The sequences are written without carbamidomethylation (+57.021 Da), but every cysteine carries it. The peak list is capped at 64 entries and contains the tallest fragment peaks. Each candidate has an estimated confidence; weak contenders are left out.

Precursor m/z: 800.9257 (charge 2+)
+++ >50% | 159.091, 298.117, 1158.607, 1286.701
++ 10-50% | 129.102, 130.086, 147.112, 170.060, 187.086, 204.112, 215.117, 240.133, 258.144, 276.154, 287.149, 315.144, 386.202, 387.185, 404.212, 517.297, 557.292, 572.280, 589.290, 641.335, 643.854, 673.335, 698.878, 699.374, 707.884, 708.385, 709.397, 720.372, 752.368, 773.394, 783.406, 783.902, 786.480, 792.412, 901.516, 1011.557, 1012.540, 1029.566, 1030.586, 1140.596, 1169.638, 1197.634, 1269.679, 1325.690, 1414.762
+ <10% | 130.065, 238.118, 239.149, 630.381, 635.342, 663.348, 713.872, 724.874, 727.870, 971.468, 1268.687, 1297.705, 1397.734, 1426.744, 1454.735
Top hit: WQKEQDRLLQEK
Conf.: confident, 99%
Modified residues: none
Matched intensity: 72%
Neutral mass: 1599.837 Da
Order taken from the database: Q5-D6
Ions assigned: y1-H2O (129.102), y1-NH3 (130.086), y1 (147.112), immonium W (159.091), y2-H2O (258.144), y2 (276.154), a2 (287.149), b2-NH3 (298.117), b2 (315.144), y3-H2O (386.202), y3-NH3 (387.185), y3 (404.212), y4 (517.297), b4 (572.280), y5 (630.381), y10-NH3++ (635.342), y10++ (643.854), b10++ (663.348), y11-H2O++ (698.878), y11-NH3++ (699.374), y11++ (707.884), y11++ isotope (708.385), b11++ (727.870), y6 (786.480), parent-NH3++ (792.412), b7 (971.468), y8-H2O (1011.557), y8-NH3 (1012.540), y8 (1029.566), y9-H2O (1140.596), y9 (1158.607), a9 (1169.638), b9 (1197.634), y10-H2O (1268.687), y10-NH3 (1269.679), y10 (1286.701), b10 (1325.690), y11-NH3 (1397.734), y11 (1414.762), a11 (1426.744), b11 (1454.735)

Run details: Sample: Homo sapiens. The sample: clinical group: histologically normal; time: fetal; material: heart; extract: basic reversed-phase peptide fractionation; method: basic reversed-phase fractionation, LTQ Orbitrap Elite; fraction: 13. Proteolysis was carried out with trypsin. These are HCD spectra.